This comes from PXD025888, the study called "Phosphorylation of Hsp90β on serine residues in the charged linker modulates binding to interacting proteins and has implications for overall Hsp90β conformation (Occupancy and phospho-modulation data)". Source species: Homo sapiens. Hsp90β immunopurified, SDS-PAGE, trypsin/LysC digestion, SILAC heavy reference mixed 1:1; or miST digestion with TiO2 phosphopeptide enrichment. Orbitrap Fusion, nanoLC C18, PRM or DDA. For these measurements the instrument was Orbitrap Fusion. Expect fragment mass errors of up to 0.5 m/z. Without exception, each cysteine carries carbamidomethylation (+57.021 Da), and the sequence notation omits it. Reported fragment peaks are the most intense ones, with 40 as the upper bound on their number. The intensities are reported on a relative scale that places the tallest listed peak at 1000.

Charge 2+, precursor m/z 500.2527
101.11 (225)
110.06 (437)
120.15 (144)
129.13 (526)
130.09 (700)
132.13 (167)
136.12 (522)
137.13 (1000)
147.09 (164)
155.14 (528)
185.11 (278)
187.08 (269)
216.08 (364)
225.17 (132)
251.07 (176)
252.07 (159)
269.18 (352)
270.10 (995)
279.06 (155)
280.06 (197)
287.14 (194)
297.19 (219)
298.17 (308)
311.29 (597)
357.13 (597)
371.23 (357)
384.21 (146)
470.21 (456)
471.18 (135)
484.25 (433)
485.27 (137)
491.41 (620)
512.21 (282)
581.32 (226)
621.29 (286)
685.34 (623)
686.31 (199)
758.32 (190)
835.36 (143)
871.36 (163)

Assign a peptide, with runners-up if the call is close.
QWSQLSDK[Label:13C(6)15N(2)] (prob. 99%)

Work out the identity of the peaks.
155.14 y1; 270.10 y2; 357.13 y3; 470.21 y4; 685.34 y6; 871.36 y7; 137.13 y1-H2O; 581.32 y5-NH3; 297.19 b2-H2O; 298.17 b2-NH3; 384.21 b3-H2O; 512.21 b4-H2O; 101.11 a1; 287.14 a2; 491.41 p-H2O^2; 471.18 y4 iso1; 686.31 y6 iso1

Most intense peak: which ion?
The identity of the m/z 137.13 peak is y1-H2O: the last residue (K), charge 1+ after loss of water.

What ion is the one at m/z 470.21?
At m/z 470.21: y4, corresponding to the last 4 residues (LSDK), charge 1+.